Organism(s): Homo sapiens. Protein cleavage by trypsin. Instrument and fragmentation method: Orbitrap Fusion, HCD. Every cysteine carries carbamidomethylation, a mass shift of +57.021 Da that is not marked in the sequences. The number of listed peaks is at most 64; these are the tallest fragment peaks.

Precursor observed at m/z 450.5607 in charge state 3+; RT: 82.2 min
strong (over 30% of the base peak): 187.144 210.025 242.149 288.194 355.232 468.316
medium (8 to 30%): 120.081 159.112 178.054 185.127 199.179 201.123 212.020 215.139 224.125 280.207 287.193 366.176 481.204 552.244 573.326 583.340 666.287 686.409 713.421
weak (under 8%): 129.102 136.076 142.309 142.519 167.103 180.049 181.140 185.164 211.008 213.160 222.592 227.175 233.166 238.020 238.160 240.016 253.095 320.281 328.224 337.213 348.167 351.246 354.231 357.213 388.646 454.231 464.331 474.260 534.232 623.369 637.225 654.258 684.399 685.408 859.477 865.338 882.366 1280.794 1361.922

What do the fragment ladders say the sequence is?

The precursor appears at m/z 450.5607 with charge 3+; its neutral mass is 1348.660 Da.

y-ion series, C-terminus onward, starting at 19.018 (water plus a proton):
y1 185.127: +166.109 = R(+10.01)
y2 242.149: +57.022 = G
y3 355.232: +113.083 = L/I
y4 468.316: +113.084 = L/I
y5 583.340: +115.024 = D
y6 684.399: +101.059 = T
Last y ion to whole peptide (MH+): 665.27 = a stretch that the mass alone does not identify

We read the b series from the N-terminus, starting from a proton (1.007):
b? 366.176: +365.169 = a stretch that the mass alone does not identify
b? 481.204: +115.028 = D
b? 552.244: +71.040 = A
b? 666.287: +114.043 = N
b? 882.366: +216.079 = a mass that would fit D + T, or E + S

These singly charged ions give only part of the sequence: <365.169>DANTDLLGR[+10.0083]. I and L are not distinguished.

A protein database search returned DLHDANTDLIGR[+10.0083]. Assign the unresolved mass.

365.169 Da is DLH, whose residues add up to 365.170.
Calculated mass 1348.661 Da; observed 1348.660 Da.

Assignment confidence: 99%
Identified fragments: y1 185.13; y2 242.15; y3 355.23; y4 468.32; y5 583.34; y6 684.40; b3 366.18; b4 481.20; b5 552.24; b6 666.29; b8 882.37; b3-H2O 348.17; b5-H2O 534.23; b8-NH3 865.34; a2 201.12